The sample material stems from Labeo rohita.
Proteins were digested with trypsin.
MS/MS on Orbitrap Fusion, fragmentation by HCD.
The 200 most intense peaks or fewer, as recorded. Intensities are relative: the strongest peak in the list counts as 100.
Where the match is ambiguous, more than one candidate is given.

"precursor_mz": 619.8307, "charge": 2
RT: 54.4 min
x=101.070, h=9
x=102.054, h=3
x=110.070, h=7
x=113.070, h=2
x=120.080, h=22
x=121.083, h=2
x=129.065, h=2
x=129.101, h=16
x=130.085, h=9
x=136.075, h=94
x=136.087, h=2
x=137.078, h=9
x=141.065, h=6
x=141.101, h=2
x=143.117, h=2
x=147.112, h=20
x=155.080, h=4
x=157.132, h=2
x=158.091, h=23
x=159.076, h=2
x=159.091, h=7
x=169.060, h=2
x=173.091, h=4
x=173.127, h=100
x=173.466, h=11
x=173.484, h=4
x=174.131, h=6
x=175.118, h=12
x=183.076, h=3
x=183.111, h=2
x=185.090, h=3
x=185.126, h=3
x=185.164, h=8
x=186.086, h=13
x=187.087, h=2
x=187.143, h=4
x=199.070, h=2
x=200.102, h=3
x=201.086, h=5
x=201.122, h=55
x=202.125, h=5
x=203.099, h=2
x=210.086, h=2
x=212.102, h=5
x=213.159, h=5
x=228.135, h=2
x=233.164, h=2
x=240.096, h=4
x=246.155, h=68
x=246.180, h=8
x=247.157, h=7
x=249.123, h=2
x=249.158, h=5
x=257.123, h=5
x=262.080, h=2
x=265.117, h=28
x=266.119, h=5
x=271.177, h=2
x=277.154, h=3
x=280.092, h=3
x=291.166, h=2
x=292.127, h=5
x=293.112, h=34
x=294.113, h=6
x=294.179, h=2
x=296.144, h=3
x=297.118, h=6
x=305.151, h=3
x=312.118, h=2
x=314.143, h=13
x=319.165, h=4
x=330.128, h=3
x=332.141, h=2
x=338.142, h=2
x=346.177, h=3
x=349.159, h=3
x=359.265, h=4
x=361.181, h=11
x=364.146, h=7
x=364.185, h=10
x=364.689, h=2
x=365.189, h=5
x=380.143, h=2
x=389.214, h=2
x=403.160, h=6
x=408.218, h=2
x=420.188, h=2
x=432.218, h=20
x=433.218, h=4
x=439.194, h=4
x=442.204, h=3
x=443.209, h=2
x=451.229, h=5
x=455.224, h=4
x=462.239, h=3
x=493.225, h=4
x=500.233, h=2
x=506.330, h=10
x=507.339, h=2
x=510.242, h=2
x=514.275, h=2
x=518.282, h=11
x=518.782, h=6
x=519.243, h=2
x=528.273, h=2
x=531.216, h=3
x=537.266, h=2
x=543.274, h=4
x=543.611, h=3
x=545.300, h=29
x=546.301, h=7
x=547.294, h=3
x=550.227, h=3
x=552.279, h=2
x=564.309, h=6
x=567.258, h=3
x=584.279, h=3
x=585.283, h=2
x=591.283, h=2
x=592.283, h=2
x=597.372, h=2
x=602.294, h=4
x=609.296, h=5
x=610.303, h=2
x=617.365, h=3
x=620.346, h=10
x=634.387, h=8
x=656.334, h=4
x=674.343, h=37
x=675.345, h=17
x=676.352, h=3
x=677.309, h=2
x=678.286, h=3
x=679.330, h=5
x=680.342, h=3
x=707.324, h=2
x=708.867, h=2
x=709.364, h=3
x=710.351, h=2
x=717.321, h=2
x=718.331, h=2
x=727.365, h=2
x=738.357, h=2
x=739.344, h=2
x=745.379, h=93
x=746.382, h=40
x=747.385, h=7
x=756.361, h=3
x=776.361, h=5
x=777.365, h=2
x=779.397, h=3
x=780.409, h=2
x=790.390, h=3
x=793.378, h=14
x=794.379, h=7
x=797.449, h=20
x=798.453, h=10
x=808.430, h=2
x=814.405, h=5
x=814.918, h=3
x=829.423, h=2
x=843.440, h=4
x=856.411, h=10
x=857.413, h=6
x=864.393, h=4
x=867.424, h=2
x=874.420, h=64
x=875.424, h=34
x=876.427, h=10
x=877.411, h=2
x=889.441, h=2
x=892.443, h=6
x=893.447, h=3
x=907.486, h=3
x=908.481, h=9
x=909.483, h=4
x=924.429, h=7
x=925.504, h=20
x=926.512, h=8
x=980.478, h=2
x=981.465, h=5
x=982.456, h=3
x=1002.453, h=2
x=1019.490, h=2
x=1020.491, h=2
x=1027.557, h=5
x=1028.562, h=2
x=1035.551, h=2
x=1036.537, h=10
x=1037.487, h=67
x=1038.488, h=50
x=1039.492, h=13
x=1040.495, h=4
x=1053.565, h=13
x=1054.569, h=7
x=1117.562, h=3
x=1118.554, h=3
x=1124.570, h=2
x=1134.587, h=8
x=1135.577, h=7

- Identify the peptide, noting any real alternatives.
  NAQQYQFLVK
Est. probability: 0.99

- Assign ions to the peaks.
  y1 (147.11) | y2 (246.18) | y3 (359.27) | y4 (506.33) | y5 (634.39) | y6 (797.45) | y7 (925.50) | y8 (1053.57) | b2 (186.09) | b3 (314.14) | b4 (442.20) | y1-H2O (129.10) | y1-NH3 (130.09) | y5-NH3 (617.37) | y7-NH3 (908.48) | y8-NH3 (1036.54) | b2-NH3 (169.06) | b3-NH3 (297.12) | a2 (158.09) | QFL internal (389.21) | YQF internal (439.19) | YQFL internal (552.28) | Q immonium (101.07) | F immonium (120.08) | Y immonium (136.08) | F immonium 13C (121.08) | Y immonium 13C (137.08) | y4 13C (507.34) | y6 13C (798.45) | y7-NH3 13C (909.48) | y7 13C (926.51) | y8 13C (1054.57)
Apparently also in the isolation window: SLYEAELADAR (2+, m/z 619.31): y1 (175.12) | b2 (201.12) | y2 (246.16) | y3 (361.18) | b3 (364.19) | y4 (432.22) | b4 (493.23) | y5 (545.30) | y6 (674.34) | y7 (745.38) | y8 (874.42) | y9 (1037.49)